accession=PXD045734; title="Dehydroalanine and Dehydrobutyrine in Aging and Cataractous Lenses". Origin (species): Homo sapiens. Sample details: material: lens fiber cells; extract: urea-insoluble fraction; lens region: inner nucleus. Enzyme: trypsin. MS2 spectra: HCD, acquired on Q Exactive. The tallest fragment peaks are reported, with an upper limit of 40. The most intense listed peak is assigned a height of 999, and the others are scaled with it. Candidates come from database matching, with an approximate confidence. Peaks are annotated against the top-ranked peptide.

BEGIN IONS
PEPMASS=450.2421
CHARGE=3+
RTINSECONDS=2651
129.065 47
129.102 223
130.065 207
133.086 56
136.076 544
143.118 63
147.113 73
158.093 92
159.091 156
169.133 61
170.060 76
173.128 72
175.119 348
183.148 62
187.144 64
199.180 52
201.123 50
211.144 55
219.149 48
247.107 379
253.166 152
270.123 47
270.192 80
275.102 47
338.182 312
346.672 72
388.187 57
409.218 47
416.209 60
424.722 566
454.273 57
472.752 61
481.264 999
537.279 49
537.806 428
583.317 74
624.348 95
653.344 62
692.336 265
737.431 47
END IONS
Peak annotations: 136.076 Imm-Y, 158.093 y1-NH3, 175.119 y1, 247.107 a2, 270.192 internal LR, 275.102 b2, 338.182 y2, 346.672 y5^2+, 388.187 b3, 416.209 y6-NH3^2+, 424.722 y6^2+, 472.752 y7-NH3^2+, 481.264 y7^2+, 537.806 y8^2+, 692.336 y5
Best hit: (-17.03)-QYLLRPQEYR
Estimated probability: 99%
Alternatives: none
Modified residues: cyclisation to pyroglutamate on the N-terminus
Calculated mass: 1347.6935 Da
Mass error: +8.1 ppm
Share of listed intensity explained: 68%
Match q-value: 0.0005
From protein: Gamma-crystallin C (CRYGC, P07315)
Protein's organism: Homo sapiens
Observed mass: 1347.704 Da